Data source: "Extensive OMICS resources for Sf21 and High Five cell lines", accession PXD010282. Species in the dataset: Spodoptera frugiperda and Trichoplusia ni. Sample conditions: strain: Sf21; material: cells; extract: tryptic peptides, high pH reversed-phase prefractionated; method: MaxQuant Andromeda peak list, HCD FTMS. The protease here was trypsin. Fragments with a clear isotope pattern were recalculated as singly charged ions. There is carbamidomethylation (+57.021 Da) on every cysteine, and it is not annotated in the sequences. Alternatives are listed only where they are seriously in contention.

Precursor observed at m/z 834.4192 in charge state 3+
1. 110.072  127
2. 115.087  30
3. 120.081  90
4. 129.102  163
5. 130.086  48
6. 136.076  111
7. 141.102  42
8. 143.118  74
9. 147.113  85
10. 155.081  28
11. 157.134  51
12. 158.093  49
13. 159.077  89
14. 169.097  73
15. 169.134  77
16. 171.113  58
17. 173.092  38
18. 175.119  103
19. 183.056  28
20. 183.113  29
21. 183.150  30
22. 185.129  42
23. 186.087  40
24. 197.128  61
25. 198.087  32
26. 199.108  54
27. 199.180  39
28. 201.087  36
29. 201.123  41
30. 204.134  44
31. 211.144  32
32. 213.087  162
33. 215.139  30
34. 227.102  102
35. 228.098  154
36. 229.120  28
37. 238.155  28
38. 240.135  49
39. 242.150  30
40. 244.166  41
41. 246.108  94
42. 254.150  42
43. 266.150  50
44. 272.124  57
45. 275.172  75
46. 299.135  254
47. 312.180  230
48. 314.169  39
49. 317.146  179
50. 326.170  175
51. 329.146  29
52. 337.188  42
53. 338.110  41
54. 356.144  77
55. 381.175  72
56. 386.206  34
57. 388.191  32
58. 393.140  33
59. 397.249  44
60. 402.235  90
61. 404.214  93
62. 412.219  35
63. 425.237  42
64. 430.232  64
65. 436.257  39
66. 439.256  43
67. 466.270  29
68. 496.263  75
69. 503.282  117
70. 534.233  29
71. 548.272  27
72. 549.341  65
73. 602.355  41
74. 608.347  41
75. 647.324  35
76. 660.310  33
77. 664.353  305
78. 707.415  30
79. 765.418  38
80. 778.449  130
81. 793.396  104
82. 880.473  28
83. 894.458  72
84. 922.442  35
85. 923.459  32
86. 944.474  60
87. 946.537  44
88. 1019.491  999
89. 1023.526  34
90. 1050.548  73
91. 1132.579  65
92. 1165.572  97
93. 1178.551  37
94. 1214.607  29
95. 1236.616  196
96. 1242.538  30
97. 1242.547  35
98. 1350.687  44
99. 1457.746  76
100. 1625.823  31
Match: VAS[Phospho]PVLSAAPAPDLLPEEPAPHSR, 80% / AVS[Phospho]PVLSAAPAPDLLPEEPAPHSR, 5%
Assignments (best match):
110.072,immonium H
143.118,a2
158.093,y1-NH3
171.113,b2
175.119,y1
240.135,b3-H3PO4
266.150,internal PAP
326.170,internal PDL
337.188,b4-H3PO4
338.110,b3
356.144,internal PEE
381.175,internal PAPD
436.257,b5-H3PO4
439.256,internal PDLL
496.263,y4
534.233,b5
549.341,b6-H3PO4
664.353,y6
707.415,b8-H3PO4
778.449,b9-H3PO4
793.396,y7
922.442,y8
946.537,b11-H3PO4
1019.491,y9
1132.579,y10
1457.746,y13
1625.823,y15